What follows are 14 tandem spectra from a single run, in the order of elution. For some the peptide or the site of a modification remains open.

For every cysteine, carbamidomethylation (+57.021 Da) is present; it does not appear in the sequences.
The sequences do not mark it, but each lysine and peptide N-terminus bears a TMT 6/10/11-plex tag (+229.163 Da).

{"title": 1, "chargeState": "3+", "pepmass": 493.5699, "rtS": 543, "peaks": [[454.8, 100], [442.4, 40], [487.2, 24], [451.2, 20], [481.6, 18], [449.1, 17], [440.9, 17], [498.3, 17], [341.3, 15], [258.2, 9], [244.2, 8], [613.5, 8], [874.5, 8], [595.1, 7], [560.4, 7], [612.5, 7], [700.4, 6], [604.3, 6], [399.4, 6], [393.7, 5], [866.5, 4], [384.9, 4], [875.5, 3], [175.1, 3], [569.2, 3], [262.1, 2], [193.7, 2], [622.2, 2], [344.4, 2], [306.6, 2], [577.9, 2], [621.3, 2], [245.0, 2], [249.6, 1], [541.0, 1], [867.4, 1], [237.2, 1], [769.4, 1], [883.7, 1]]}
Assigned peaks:
ion	m/z
y1 +R	175.1
y2 +S	262.1
y3 +H	399.4
y4 +V	498.3
y5 +D	613.5
y6 +S	700.4
y7 +S[Phospho]	867.4
b1++ +R	193.7
b2++ +E	258.2
b3 +P	612.5
y2-H2O	244.2
y7-H3PO4	769.4
b4-H3PO4++	341.3
b5-H3PO4++	384.9
b6-H3PO4++	442.4
b8-H3PO4++	560.4
Call: REPS[Phospho]SDVHSR 0.95; alternatively REPSS[Phospho]DVHSR 0.05
Matched intensity: 35%

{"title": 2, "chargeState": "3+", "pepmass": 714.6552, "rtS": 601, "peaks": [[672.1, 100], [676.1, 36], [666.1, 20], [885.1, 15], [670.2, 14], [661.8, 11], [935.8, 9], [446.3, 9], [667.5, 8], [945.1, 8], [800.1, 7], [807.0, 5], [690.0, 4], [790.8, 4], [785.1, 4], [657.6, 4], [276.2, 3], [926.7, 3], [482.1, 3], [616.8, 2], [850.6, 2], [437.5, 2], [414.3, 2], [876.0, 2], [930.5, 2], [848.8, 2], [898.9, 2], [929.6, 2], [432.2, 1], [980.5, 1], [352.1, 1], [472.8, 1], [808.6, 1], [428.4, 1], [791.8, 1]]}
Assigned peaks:
ion	m/z
y2 +TR	276.2
b2 +TD	446.3
b12++	672.1
b14++ +NR	807.0
b15++ +S	850.6
y4-H3PO4	432.2
y16-H3PO4++	800.1
b16-H3PO4++	885.1
b17-H3PO4++	935.8
Call: TDSTSSTASSTSNRSS[Phospho]TR 0.45; alternatively TDSTSSTASSTSNRS[Phospho]STR 0.20; alternatively TDSTSSTASS[Phospho]TSNRSSTR 0.10; alternatively TDSTSSTAS[Phospho]STSNRSSTR 0.10; alternatively something unlisted 0.15

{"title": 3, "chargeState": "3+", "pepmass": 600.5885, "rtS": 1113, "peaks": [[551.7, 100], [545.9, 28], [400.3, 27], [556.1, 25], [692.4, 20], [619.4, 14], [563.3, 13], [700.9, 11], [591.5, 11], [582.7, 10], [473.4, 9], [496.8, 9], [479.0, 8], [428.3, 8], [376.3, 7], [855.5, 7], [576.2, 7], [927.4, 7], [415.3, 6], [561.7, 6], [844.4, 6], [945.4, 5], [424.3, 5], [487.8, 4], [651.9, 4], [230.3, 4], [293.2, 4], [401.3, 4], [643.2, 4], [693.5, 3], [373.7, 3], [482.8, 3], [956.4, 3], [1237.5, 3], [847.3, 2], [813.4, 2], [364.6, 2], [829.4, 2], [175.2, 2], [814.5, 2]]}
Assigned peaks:
ion	m/z
y1 +R	175.2
y3 +PQ	400.3
y4 +Y	563.3
y5 +E	692.4
y6 +Y	855.5
y6++	428.3
y7 +T	956.4
y7++	479.0
b5	844.4
b6 +T	945.4
b6++	473.4
b8 +YE	1237.5
b8++	619.4
b9++ +Y	700.9
b5-H3PO4++	373.7
b6-H3PO4	847.3
b6-H2O	927.4
b6-H3PO4++	424.3
b7-H2O++	545.9
b9-H3PO4++	651.9
y3 iso1	401.3
y5 iso1	693.5
Call: ASS[Phospho]CETYEYPQR 0.50; alternatively AS[Phospho]SCETYEYPQR 0.45

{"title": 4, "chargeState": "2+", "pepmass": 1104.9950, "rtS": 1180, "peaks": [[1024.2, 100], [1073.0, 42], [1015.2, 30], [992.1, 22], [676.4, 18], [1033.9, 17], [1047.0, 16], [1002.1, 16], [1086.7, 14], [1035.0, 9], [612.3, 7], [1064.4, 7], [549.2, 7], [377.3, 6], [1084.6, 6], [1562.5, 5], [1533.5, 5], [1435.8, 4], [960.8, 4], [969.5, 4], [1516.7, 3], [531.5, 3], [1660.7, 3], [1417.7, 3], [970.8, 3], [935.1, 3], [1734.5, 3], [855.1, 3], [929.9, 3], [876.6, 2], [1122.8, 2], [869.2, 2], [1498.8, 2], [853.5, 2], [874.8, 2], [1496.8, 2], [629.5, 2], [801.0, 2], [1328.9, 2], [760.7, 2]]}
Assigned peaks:
ion	m/z
y3 +TTR	377.3
y5 +GD	549.2
y13	1533.5
b4	676.4
b7 +QLM[Oxidation]	1064.4
b12	1660.7
y13-H3PO4	1435.8
y13-NH3	1516.7
b12-H3PO4	1562.5
Call: AM[Oxidation]LDQLM[Oxidation]GTS[Phospho]RDGDTTR 0.70; alternatively AM[Oxidation]LDQLM[Oxidation]GT[Phospho]SRDGDTTR 0.20

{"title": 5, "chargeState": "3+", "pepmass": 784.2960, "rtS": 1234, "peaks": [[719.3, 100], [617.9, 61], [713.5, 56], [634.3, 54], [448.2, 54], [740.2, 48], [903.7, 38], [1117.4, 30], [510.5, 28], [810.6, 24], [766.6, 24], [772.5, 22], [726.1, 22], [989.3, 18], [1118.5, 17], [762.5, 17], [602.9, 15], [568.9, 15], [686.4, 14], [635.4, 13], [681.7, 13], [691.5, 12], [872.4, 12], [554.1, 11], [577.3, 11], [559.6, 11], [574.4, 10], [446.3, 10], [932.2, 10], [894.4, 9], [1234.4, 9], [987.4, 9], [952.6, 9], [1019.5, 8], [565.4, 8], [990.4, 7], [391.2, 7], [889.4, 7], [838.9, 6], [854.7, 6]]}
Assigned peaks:
ion	m/z
y3 +SER	391.2
y4 +G	448.2
y5 +E	577.3
y6 +G	634.3
y8 +S[Phospho]A	872.4
y9 +D	987.4
y10++ +C	574.4
y11 +S	1234.4
y11++	617.9
y12++ +Q	681.7
b3 +TSF	565.4
b6 +S[Phospho]QE	989.3
b7 +Q	1117.4
b10++ +SCD	740.2
b14++	952.6
y9-H3PO4	889.4
y11-H3PO4++	568.9
b5-H3PO4	762.5
b7-H3PO4	1019.5
b10-H3PO4++	691.5
b13-H3PO4++	838.9
b14-H3PO4++	903.7
b15-H3PO4++	932.2
y14++ or b12-H3PO4++	810.6
y6 iso1	635.4
b6 iso1	990.4
b7 iso1	1118.5
Call: TSFS[Phospho]QEQSCDS[Phospho]AGEGSER 0.55; alternatively TS[Phospho]FSQEQSCDS[Phospho]AGEGSER 0.20; alternatively T[Phospho]SFSQEQSCDS[Phospho]AGEGSER 0.20

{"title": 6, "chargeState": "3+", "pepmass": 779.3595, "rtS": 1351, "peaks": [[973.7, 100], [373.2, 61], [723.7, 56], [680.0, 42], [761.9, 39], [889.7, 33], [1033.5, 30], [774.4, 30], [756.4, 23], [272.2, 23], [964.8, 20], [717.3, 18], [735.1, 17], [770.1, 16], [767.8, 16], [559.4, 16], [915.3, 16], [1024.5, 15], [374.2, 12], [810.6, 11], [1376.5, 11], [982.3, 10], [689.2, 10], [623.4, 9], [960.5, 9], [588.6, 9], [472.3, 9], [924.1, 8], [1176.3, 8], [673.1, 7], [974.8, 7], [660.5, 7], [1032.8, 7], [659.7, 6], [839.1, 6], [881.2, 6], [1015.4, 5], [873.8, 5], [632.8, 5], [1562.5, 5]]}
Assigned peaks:
ion	m/z
y2 +PR	272.2
y3 +T	373.2
y4 +V	472.3
y5 +S	559.4
y6 +T	660.5
y7 +G	717.3
y8 +G	774.4
y10 +SV	960.5
b8	1176.3
b8++	588.6
b10 +SL	1376.5
b10++	689.2
b12 +SV	1562.5
b13++ +G	810.6
b14++ +G	839.1
b15++ +T	889.7
b17++ +SV	982.3
y8-H2O	756.4
b6-H2O	915.3
b10-H2O++	680.0
b16-H2O++	924.1
b17-H2O++	973.7
y3 iso1	374.2
Call: TSS[Phospho]TCSNESLSVGGTSVTPR 0.30; alternatively TS[Phospho]STCSNESLSVGGTSVTPR 0.30; alternatively TSSTCS[Phospho]NESLSVGGTSVTPR 0.15; alternatively TSST[Phospho]CSNESLSVGGTSVTPR 0.10

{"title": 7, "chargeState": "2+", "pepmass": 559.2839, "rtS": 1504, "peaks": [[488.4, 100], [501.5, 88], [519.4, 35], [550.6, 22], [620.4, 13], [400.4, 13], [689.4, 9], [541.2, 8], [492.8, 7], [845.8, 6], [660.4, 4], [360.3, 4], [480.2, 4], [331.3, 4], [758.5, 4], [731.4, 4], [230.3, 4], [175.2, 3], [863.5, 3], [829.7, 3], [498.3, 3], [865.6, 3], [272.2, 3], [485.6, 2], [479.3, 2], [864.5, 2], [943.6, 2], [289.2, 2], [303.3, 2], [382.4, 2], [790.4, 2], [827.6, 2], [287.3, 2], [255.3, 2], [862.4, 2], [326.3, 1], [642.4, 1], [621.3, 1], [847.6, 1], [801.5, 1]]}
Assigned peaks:
ion	m/z
y1 +R	175.2
y2 +N	289.2
y3 +A	360.3
y5 +LF	620.4
b1 +T	331.3
b2 +S[Phospho]	498.3
b4 +LF	758.5
b6 +AN	943.6
y2-NH3	272.2
y6-H3PO4	689.4
b2-H3PO4	400.4
b2-H2O	480.2
b4-H3PO4	660.4
b5-H3PO4	731.4
a1	303.3
precursor-H2O++	550.6
y5 iso1	621.3
Call: TS[Phospho]LFANR 0.98
Matched intensity: 26%

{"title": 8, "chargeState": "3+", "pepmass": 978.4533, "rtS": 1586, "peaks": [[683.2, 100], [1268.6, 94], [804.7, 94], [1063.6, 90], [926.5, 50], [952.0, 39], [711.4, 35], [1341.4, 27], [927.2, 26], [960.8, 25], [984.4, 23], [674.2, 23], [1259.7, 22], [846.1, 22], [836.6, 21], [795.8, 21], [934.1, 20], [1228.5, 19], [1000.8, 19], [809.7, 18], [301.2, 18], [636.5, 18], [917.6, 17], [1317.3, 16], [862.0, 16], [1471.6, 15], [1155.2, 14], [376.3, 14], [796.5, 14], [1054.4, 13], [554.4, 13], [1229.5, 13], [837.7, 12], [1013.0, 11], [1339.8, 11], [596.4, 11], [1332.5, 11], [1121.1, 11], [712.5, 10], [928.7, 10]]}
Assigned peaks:
ion	m/z
y1 +K	376.3
y3 +FL	636.5
y5 +TV	836.6
y6 +D	952.0
y7++ +R	554.4
y9++ +QE	683.2
y11++ +QD	804.7
y12++ +D	862.0
y13++ +E	926.5
y15++ +GD	1013.0
y19++	1268.6
y20++ +P	1317.3
b1 +A	301.2
y13-H2O++	917.6
y18-H3PO4++	1155.2
y19-H2O++	1259.7
b4-H3PO4	596.4
b5-H3PO4	711.4
b10-H3PO4	1228.5
b12-H3PO4	1471.6
b16-H3PO4++	1000.8
y20-H3PO4+++ or y19+++	846.1
y14++ or b8-H3PO4	984.4
b5-H3PO4 iso1	712.5
y5 iso1	837.7
b10-H3PO4 iso1	1229.5
Call: APES[Phospho]DTGDEDQDQERDTVFLK 0.75; alternatively APESDT[Phospho]GDEDQDQERDTVFLK 0.25

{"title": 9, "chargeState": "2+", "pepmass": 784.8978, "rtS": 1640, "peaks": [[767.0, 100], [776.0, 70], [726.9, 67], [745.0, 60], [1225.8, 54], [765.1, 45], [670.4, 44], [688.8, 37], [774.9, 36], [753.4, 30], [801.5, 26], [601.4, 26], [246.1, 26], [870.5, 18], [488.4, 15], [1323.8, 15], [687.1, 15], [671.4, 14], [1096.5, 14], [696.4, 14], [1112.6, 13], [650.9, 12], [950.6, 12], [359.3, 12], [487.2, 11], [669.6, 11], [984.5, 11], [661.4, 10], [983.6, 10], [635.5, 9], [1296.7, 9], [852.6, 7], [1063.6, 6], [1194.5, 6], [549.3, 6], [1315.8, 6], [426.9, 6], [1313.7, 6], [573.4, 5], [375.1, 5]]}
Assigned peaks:
ion	m/z
y2 +AR	246.1
y3 +E	375.1
y4 +L	488.4
y6 +SL	688.8
y7 +L	801.5
b1 +E	359.3
b2 +Q	487.2
b8	1194.5
b9 +E	1323.8
y9-H3PO4	984.5
y10-H3PO4	1112.6
b4-H3PO4	670.4
b7-H3PO4	983.6
b7-H2O	1063.6
b8-H3PO4	1096.5
b9-H3PO4	1225.8
b10-H3PO4	1296.7
a3	573.4
b3 or y5	601.4
b6-H3PO4 or y8-H3PO4	870.5
b6-H2O or y8-H2O	950.6
precursor-H2O++	776.0
b4-H3PO4 iso1	671.4
Call: EQNS[Phospho]LSLLEAR 0.80; alternatively EQNSLS[Phospho]LLEAR 0.20

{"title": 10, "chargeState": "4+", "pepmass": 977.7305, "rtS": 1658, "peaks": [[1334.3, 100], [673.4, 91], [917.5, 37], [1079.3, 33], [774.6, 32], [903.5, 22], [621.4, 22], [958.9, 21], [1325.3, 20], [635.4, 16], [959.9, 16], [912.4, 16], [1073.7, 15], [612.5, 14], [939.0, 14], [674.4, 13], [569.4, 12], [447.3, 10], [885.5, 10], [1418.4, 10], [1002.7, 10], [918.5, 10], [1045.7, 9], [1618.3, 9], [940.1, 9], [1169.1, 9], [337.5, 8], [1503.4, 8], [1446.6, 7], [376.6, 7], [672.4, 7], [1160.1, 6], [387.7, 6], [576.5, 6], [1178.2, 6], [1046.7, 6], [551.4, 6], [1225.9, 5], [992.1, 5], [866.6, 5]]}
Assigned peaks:
ion	m/z
y2 +AK	447.3
y3 +E	576.5
y4 +P	673.4
y4++	337.5
y5 +T	774.6
y5++	387.7
y6 +E	903.5
y8 +GL	1073.7
y10++ +PA	621.4
y22+++	866.6
b3 +EYI	635.4
b6 +PGQ	917.5
b19++	1169.1
b22++ +NSE	1334.3
b24++ +PA	1418.4
b25++ +G	1446.6
b26++ +L	1503.4
y6-H2O	885.5
b19-H2O++	1160.1
b22-H2O++	1325.3
b28++ or b29-H3PO4++	1618.3
y4 iso1	674.4
b6 iso1	918.5
Call: EYIPGQPPLSQSSDSS[Phospho]PTRNSEPAGLETPEAK 0.40; alternatively EYIPGQPPLSQSSDS[Phospho]SPTRNSEPAGLETPEAK 0.10; alternatively EYIPGQPPLSQSS[Phospho]DSSPTRNSEPAGLETPEAK 0.10; alternatively EYIPGQPPLS[Phospho]QSSDSSPTRNSEPAGLETPEAK 0.10; alternatively something unlisted 0.30

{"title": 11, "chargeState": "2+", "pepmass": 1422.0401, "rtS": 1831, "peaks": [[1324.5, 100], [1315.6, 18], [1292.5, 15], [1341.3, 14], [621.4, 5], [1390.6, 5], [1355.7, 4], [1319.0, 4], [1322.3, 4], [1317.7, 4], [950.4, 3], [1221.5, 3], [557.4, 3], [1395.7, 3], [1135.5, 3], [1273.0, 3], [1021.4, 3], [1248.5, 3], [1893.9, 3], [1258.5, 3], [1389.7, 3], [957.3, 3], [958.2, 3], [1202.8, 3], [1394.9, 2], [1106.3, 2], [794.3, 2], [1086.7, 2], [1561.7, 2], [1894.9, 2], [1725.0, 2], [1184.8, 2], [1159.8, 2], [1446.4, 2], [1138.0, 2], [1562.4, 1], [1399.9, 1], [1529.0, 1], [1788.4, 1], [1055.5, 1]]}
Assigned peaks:
ion	m/z
y7	1055.5
b3 +EM[Oxidation]D	621.4
b6 +ESL	950.4
b7 +A	1021.4
b8 +N	1135.5
b9 +L	1248.5
y6-H3PO4	794.3
y7-H3PO4	957.3
y8-H3PO4	1086.7
b10-H3PO4	1317.7
b12-H3PO4	1561.7
Call: EM[Oxidation]DESLANLS[Phospho]EDEYYS[Phospho]EEER 0.90
Matched intensity: 13%

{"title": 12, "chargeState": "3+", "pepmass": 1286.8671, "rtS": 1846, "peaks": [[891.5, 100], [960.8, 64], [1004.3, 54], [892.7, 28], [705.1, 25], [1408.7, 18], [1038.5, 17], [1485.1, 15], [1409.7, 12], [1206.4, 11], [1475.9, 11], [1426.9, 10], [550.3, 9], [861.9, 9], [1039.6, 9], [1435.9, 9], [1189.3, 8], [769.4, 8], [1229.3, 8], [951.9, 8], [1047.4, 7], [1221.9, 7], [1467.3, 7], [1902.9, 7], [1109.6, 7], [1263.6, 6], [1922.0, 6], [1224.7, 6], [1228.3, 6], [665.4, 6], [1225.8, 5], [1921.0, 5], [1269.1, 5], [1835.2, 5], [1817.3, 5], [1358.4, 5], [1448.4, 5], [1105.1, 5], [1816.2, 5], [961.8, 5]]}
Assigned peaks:
ion	m/z
y3 +SSK	550.3
y4 +D	665.4
y6 +PE	891.5
y7 +F	1038.5
y8 +A	1109.6
y9 +D	1224.7
y11 +PS	1408.7
y11++	705.1
y14++ +GQQ	861.9
y16++ +PT	960.8
y17++ +S	1004.3
y19++ +TT	1105.1
y21++ +SD	1206.4
y22++ +D	1263.6
b10	1448.4
y16-NH3	1902.9
b7-H3PO4	1047.4
b22-H3PO4++	1269.1
b25-H3PO4++	1435.9
b25-H2O++	1475.9
y6 iso1	892.7
y7 iso1	1039.6
y9 iso1	1225.8
y11 iso1	1409.7
Call: TDS[Phospho]FSS[Phospho]MTSDSDTTSPTGQQPSDAFPEDSSK 0.15; alternatively TDS[Phospho]FS[Phospho]SMTSDSDTTSPTGQQPSDAFPEDSSK 0.15; alternatively TDSFS[Phospho]S[Phospho]MTSDSDTTSPTGQQPSDAFPEDSSK 0.15; alternatively something unlisted 0.55

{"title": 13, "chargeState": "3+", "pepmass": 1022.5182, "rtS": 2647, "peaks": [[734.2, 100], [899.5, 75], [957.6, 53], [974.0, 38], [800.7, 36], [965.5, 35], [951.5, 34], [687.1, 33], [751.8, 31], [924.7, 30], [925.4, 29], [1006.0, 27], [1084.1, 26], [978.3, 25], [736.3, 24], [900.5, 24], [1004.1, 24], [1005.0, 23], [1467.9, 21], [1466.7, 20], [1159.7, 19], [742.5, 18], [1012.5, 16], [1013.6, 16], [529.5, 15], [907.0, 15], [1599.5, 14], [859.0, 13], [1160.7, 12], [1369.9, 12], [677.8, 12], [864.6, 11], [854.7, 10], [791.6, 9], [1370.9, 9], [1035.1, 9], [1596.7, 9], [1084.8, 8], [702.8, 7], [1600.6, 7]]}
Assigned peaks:
ion	m/z
y8	899.5
y9 +I	1012.5
y10 +F	1159.7
y12 +PL	1369.9
y13 +P	1466.7
y13++	734.2
b8++	736.3
b9 +E	1599.5
b9++	800.7
b14++	1084.1
b5-H3PO4++	529.5
b9-H3PO4++	751.8
b14-H3PO4++	1035.1
y6 or b8-H3PO4++	687.1
y8 iso1	900.5
y10 iso1	1160.7
y12 iso1	1370.9
b9 iso1	1600.6
Call: SS[Phospho]KS[Phospho]FSLDEPPLFIPDNIATIR 0.15; alternatively SS[Phospho]KSFS[Phospho]LDEPPLFIPDNIATIR 0.15; alternatively SSKS[Phospho]FS[Phospho]LDEPPLFIPDNIATIR 0.15; alternatively S[Phospho]SKS[Phospho]FSLDEPPLFIPDNIATIR 0.15; alternatively something unlisted 0.40

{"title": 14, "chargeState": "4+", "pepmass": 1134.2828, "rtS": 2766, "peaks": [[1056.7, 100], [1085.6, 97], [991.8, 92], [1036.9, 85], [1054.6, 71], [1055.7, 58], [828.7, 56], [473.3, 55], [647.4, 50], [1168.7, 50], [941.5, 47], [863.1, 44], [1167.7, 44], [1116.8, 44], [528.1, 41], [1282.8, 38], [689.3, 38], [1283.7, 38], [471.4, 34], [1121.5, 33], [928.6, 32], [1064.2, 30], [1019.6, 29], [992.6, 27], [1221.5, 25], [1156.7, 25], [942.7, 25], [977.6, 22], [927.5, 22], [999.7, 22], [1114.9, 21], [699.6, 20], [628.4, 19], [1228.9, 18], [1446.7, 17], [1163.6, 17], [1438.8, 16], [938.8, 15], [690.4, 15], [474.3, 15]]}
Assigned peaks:
ion	m/z
y2 +PK	473.3
y4 +SE	689.3
y10++	647.4
y14++	863.1
y15++ +E	927.5
b4	628.4
b7 +AEL	941.5
b8 +L	1054.6
b9 +L	1167.7
b10 +D	1282.8
y25-H3PO4++	1438.8
b19-H3PO4++	1163.6
y2 iso1	474.3
y4 iso1	690.4
b7 iso1	942.7
b8 iso1	1055.7
b10 iso1	1283.7
Call: LLTAAELLLDYDT[Phospho]GS[Phospho]EEAEEGAESSQEPVAHTVSEPK 0.50; alternatively LLTAAELLLDY[Phospho]DTGS[Phospho]EEAEEGAESSQEPVAHTVSEPK 0.10; alternatively LLTAAELLLDYDTGSEEAEEGAES[Phospho]S[Phospho]QEPVAHTVSEPK 0.05; alternatively LLTAAELLLDYDTGS[Phospho]EEAEEGAESS[Phospho]QEPVAHTVSEPK 0.05; alternatively something unlisted 0.30

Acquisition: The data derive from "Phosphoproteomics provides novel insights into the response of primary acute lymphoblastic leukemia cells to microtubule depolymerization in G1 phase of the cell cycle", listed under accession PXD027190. Species: Homo sapiens. The sample: strain: ALL-5 primary acute lymphoblastic leukemia cells; material: cells (G1 phase, elutriated); health: acute lymphoblastic leukemia; medium: Iscove's Modified Dulbecco's Medium with supplements; extract: phosphopeptide enriched (TiO2 and Fe-NTA). Proteolytic enzyme: trypsin. The instrument was Orbitrap Fusion Lumos. The fragment scans are low resolution (about ±0.5 m/z).